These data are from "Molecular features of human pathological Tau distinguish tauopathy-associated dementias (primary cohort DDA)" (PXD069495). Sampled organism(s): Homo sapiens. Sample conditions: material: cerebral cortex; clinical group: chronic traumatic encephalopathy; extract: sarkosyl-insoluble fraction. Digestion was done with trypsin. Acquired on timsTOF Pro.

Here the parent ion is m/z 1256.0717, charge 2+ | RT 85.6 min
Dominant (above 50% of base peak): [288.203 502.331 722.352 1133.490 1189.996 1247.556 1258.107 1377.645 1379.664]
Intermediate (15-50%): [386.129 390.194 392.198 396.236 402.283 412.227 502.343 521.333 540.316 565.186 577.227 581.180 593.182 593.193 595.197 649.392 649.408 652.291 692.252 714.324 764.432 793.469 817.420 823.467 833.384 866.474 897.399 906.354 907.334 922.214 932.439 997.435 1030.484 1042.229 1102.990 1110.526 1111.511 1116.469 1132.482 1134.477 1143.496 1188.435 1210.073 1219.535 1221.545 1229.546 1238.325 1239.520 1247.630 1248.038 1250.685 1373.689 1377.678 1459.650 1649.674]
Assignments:
288.20,y2 +LR
502.33,y4 +TI
649.41,y5 +F
764.43,y6 +D
1110.53,y19^2+
1030.48,b9
1459.65,b13
897.40,y7-18
1221.55,y10-17
714.32,b6-17
1247.56,p-17^2+
Assignment: QYPWGVAEVENGEHC(triox)DFTILR
Reliability: tentative, 40%